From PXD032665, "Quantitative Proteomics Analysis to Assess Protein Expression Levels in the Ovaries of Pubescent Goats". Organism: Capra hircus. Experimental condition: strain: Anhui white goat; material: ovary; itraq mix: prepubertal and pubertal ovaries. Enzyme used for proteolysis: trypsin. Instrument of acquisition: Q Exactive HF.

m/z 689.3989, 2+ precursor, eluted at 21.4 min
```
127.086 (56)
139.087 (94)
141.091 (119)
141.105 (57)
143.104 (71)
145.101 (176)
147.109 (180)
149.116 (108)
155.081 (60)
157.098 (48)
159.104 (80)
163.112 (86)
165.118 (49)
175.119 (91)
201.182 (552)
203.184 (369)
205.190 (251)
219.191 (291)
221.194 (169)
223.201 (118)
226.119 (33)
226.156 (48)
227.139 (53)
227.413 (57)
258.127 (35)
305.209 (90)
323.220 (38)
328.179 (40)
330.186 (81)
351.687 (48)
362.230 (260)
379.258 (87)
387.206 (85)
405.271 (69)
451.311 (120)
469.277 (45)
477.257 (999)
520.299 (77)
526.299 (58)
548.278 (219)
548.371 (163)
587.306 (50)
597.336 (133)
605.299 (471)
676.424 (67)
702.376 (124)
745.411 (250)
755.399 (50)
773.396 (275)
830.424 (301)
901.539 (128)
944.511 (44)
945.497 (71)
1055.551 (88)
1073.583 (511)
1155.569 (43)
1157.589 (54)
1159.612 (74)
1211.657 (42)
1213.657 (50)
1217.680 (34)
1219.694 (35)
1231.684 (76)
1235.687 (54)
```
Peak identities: 451.311 = y1; 548.371 = y2; 676.424 = y4; 901.539 = y7; 362.230 = b1; 477.257 = b2; 702.376 = b5; 773.396 = b6; 830.424 = b7; 587.306 = b4-H2O; 755.399 = b6-H2O; 520.299 = a3; 745.411 = a6; 226.119 = int AGP; 305.209 = intact tag
Top hit: [iTRAQ8plex]-GDAGPAGPK[iTRAQ8plex] - 98%
Elemental formula: C46[13C]14H100N16[15N]2O18; Mass error: -3.0 ppm; Bond coverage: 6 of 8; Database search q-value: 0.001; Precursor neutral mass: 1376.783 Da